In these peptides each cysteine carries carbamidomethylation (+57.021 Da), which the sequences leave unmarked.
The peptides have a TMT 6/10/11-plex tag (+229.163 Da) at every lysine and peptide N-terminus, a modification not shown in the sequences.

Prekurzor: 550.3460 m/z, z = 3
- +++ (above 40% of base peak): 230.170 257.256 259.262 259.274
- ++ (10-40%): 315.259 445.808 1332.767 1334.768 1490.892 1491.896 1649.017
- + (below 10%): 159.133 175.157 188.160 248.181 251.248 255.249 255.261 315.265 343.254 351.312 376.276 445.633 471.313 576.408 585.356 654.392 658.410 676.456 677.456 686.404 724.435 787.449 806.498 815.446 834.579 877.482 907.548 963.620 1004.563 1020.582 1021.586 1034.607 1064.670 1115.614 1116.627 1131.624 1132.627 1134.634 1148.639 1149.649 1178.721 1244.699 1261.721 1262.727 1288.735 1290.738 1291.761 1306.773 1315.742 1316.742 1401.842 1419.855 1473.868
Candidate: LQNTQ[+0.9840]TKK [85%]
Precursor mass error: +2.0 ppm; Share of listed intensity explained: 22%; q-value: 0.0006; Neutral mass: 1648.016 Da; Order not shown by the fragments: T6-K7
Ions assigned:
230.170,whole tag
315.259,a1
343.254,b1
376.276,y1
471.313,b2
585.356,b3
658.410,a4
686.404,b4
787.449,a5
815.446,b5
834.579,y3
963.620,y4
1064.670,y5
1178.721,y6
1306.773,y7
1649.017,precursor

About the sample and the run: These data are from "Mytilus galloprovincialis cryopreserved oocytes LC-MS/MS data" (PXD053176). The biological source of the sample is Mytilus galloprovincialis. Sample details: material: oocytes; multiplexed conditions: seawater control, DMSO 1.5 M, ethylene glycol 1.5 M, each cryoprotectant with flash freezing or monitored slow freezing; fraction: 6. Protease for the digest: trypsin. The mass spectrometer used for acquisition was LTQ Orbitrap Elite.